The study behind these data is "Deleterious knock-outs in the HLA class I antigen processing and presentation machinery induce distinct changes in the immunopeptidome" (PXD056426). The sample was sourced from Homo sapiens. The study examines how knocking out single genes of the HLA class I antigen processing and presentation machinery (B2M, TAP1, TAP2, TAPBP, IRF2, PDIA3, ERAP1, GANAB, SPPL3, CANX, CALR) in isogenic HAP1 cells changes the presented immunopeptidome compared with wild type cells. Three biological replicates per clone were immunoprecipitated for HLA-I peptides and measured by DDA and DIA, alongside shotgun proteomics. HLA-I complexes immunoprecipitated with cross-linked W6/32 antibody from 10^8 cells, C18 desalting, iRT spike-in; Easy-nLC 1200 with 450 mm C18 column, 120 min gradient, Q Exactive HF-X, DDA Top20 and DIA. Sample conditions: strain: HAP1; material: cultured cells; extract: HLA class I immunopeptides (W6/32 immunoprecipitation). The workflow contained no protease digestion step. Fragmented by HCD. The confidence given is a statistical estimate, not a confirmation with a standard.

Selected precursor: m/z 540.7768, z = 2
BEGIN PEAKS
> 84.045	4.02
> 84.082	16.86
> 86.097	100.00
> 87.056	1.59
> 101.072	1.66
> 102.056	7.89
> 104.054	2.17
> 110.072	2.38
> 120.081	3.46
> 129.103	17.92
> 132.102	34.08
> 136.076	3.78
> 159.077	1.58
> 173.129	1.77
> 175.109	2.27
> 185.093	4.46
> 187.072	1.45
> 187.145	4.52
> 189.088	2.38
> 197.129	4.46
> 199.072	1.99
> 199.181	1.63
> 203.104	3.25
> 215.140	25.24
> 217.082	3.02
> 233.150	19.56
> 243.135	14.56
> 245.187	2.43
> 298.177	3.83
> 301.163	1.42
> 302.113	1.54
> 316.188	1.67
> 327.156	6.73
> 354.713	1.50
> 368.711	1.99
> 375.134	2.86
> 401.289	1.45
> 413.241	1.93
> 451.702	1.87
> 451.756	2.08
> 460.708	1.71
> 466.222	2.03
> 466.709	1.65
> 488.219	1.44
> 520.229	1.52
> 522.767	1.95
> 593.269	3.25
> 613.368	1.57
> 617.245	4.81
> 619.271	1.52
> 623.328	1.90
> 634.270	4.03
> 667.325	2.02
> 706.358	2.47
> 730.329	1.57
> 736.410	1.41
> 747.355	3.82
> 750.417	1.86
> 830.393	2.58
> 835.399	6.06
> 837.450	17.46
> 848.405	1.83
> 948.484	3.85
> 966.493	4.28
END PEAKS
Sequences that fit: {"KMMENLTTL": "very high, 99%"}
Molecular formula: C45H81N11O15S2
Mass error: +3.3 ppm
Matched intensity: 63%
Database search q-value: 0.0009
Species: Homo sapiens
Observed mass: 1079.539 Da
Labelled peaks:
ion	m/z
imm. E-H2O	84.045
imm. K-NH3	84.082
imm. L/I	86.097
imm. N	87.056
imm. E	102.056
imm. M	104.054
y_1	132.102
internal TT-CO	175.109
internal TT-H2O	185.093
internal TT	203.104
y_2-H2O	215.140
y_2	233.150
y_3-H2O	316.188
internal MEN	375.134
b_8-H2O 2+	466.222
internal MENL	488.219
b_4	520.229
b_5-NH3	617.245
b_5	634.270
b_6-NH3	730.329
b_6	747.355
b_7-H2O	830.393
b_7	848.405